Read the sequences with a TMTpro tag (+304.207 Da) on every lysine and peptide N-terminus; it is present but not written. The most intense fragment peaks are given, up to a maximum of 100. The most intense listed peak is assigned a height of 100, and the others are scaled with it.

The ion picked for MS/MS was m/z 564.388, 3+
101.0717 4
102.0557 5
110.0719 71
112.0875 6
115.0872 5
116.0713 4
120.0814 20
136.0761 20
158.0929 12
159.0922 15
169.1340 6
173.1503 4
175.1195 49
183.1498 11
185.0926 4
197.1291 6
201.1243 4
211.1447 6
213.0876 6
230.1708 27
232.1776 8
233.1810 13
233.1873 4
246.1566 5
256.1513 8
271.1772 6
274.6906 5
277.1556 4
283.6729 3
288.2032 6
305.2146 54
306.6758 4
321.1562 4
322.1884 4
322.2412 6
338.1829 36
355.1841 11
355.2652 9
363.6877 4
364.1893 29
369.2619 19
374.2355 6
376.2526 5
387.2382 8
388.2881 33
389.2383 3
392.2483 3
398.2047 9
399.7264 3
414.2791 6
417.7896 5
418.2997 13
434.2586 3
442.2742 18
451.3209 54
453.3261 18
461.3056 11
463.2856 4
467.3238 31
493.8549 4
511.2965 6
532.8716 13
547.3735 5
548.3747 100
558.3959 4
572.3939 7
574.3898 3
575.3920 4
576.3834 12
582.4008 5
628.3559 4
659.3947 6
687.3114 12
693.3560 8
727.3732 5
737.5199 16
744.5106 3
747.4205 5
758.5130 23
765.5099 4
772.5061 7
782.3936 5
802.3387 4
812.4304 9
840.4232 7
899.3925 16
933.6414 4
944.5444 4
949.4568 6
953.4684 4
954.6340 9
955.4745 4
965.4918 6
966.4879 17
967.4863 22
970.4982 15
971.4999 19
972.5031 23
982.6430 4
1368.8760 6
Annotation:
274.6906: y2 2+
305.2146: cleaved tag
369.2619: b1 2+
417.7896: b2 2+
451.3209: y1
467.3238: b3 2+
548.3747: y2
572.3939: b5 2+
737.5199: b1
758.5130: y4
933.6414: b3
954.6340: y6
Rank 1: KPVPIPK
Confidence: high
Mods: only the fixed ones | Formula: C62[13C]21H142N12[15N]6O17 | Theoretical neutral mass: 1690.1327 Da | Backbone bonds with an ion: 5 of 6 | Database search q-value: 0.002 | Precursor neutral mass: 1690.142 Da | Order not shown by the fragments: P4-I5

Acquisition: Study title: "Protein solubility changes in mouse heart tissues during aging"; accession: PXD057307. This one is from Mus musculus. Conditions of this sample: material: heart tissue; fraction: 40. Peptides were produced with trypsin as the protease. The peptide ions were fragmented by HCD; the mass spectrometer was Q Exactive HF.